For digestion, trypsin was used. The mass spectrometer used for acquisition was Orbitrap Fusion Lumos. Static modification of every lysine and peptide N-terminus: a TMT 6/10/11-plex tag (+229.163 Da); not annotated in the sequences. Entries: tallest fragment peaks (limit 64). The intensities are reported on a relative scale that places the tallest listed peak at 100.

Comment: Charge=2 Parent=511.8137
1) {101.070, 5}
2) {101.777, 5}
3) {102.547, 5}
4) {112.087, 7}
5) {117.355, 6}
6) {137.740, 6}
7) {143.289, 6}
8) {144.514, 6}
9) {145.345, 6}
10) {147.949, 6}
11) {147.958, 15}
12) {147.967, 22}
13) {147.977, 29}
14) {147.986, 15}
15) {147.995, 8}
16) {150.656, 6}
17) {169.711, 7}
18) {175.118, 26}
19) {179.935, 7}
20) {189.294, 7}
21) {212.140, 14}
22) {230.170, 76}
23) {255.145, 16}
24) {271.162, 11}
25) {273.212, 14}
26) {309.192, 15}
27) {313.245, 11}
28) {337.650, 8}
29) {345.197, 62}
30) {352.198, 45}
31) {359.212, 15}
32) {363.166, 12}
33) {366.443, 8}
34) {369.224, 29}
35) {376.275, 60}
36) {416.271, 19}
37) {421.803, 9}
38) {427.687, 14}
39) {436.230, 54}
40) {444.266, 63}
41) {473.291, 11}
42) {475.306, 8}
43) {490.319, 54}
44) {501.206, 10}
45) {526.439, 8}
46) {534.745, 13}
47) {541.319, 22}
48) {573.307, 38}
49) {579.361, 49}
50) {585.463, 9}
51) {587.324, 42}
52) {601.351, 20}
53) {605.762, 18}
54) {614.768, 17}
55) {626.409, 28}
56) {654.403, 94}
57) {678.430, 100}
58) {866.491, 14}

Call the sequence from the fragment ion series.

The precursor at m/z 511.8137 with charge 2+ has a neutral mass of 1021.613 Da.

y ladder as read from the C-terminus, with water plus a proton (19.018) as the base:
y1 175.118: +156.100 = R
y3 369.224: +194.106 = maybe P + P
y5 579.361: +210.137 = a gap (could be L/I + P, in either order)
y6 678.430: +99.069 = V
Mass difference, last y ion to MH+: 344.19 = D with the terminal +229.16

b series, N-terminal residue first, counted from a proton (1.007):
b1 345.197: +344.190 = D with the terminal +229.16
b2 444.266: +99.069 = V
b3 541.319: +97.053 = P
b4 654.403: +113.084 = L/I
Whole peptide (MH+, less water) minus the last b ion: 350.21 = a stretch of undetermined residues

Together the steps give DVPL{194.106}R, with each open stretch written as its mass. Mass does not tell L from I, so L stands for either.

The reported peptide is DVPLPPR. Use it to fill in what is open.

PP accounts for the 194.106 gap (calc. 194.106).
The peptide's calculated mass is 1021.612 Da.

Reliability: fairly high
Annotated peaks: 678.430 is y6; 654.403 is b4; 230.170 is whole tag; 444.266 is b2; 345.197 is b1; 579.361 is y5; 352.198 is y3-NH3; 369.224 is y3; 626.409 is a4; 175.118 is y1; 541.319 is b3; 416.271 is a2; 255.145 is y2-NH3; 112.087 is immonium R-NH3